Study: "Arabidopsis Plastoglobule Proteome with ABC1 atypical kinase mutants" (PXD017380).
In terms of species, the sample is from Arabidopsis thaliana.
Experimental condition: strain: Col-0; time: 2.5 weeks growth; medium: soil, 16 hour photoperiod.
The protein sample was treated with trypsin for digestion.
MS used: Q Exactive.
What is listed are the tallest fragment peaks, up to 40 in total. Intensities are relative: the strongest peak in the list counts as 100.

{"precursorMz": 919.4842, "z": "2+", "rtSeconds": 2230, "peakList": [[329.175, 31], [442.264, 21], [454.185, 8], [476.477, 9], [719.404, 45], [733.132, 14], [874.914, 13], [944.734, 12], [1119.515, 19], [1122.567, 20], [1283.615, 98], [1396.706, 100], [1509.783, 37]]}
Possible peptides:
1) NTLLIM[Dioxidation]TSNVGSSVIEK (0.35)
2) something else (0.65)
Neutral mass: 1836.954 Da
Assigned peaks: {"y7": 719.404, "y12": 1283.615, "y13": 1396.706, "y14": 1509.783, "b4": 442.264}